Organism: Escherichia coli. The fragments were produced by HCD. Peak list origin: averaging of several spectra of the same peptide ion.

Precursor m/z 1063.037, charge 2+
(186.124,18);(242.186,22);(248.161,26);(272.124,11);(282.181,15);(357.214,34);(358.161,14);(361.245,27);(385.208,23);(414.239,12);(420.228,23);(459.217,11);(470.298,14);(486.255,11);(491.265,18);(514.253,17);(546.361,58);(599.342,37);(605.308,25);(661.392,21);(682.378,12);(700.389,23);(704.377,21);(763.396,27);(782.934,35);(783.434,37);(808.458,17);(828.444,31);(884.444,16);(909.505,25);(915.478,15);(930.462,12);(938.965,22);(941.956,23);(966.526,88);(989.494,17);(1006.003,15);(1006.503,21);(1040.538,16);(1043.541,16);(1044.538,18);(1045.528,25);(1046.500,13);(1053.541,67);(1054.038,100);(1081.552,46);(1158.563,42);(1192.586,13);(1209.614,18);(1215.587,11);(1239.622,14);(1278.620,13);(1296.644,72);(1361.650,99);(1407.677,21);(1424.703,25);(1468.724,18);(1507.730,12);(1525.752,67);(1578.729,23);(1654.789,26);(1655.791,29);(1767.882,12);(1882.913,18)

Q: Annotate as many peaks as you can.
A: [(1054.04, "p-H2O++"), (1158.56, "b10"), (599.34, "b5"), (357.21, "b3"), (828.44, "b7"), (1655.79, "y14"), (361.25, "y3"), (248.16, "y2"), (700.39, "b6"), (242.19, "b2"), (1407.68, "y12-H2O"), (1006.50, "y17++"), (1044.54, "b9 M+1"), (1043.54, "b9"), (915.48, "b8"), (470.30, "b4"), (358.16, "internal-DLE"), (1192.59, "y10-H2O"), (930.46, "b16-H2O++"), (682.38, "b6-H2O"), (486.26, "internal-KDLE"), (1215.59, "b11")]

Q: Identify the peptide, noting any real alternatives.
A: LKDLETQSQDGTFE(+43.99)KLTK (confident, 99%)